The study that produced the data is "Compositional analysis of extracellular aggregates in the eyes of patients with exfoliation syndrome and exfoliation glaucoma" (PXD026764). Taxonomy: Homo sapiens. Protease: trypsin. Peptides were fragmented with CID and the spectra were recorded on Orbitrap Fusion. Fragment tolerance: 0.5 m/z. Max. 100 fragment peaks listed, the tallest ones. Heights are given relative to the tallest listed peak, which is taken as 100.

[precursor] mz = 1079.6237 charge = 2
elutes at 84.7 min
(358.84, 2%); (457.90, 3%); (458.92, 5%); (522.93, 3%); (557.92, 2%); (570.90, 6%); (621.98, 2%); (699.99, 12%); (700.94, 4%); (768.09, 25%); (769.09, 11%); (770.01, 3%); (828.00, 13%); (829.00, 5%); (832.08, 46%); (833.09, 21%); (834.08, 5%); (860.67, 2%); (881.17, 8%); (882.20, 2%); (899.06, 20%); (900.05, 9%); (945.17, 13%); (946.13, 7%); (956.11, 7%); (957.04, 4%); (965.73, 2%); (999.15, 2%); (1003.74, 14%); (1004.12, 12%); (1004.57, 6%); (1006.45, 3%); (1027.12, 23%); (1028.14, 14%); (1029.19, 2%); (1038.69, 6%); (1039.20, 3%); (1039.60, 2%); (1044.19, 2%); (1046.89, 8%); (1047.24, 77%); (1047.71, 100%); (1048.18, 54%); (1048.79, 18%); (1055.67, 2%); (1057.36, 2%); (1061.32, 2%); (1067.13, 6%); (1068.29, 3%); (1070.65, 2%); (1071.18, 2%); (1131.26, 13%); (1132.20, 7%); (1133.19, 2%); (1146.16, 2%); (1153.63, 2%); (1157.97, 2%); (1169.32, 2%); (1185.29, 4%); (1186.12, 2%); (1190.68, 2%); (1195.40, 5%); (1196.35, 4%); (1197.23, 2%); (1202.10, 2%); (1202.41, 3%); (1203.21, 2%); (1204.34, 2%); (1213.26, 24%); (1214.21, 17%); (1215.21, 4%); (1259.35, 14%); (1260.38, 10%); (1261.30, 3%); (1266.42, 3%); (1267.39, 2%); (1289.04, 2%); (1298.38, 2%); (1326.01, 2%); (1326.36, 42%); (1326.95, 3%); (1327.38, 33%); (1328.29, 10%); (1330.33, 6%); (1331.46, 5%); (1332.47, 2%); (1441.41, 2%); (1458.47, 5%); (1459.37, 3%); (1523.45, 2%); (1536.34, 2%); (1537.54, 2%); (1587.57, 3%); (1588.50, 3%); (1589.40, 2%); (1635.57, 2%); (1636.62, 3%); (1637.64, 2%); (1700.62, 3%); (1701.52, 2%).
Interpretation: [+229.1629]-EVLEQAGAWIPLVM[+15.9949]K[+229.1629] (0.99)
Formula: C94[13C]8H166N20[15N]2O26S; Protein match: Secreted frizzled-related protein 2 (SFRP2, Q96HF1); Location: 71-85; Protein's organism: Homo sapiens; Measured neutral mass: 2157.233 Da; Order not shown by the fragments: E1-V2, P11-L12, M14-K15
Fragment assignments: y5 = 832.08, b10 = 1326.36, b9 = 1213.26, b8 = 1027.12, y5 M+1 = 833.09, b6 = 899.06, b9 M+1 = 1214.21, b8 M+1 = 1028.14, y9 = 1259.35, b5 = 828.00, y7 = 1131.26, y6 = 945.17, b4 = 699.99, y9 M+1 = 1260.38, b6 M+1 = 900.05, b6-H2O = 881.17, b7 = 956.11, y7 M+1 = 1132.20, y6 M+1 = 946.13, b3 = 570.90, y10 = 1330.33, y10 M+1 = 1331.46, b5 M+1 = 829.00, y11 = 1458.47, b7 M+1 = 957.04, b4 M+1 = 700.94, y12 = 1587.57, b2 = 457.90, y8 = 1202.41, y2 = 522.93, y13 = 1700.62, y12 M+1 = 1588.50, y11 M+1 = 1459.37, b13 = 1635.57, y8 M+1 = 1203.21, y3 = 621.98, y13 M+1 = 1701.52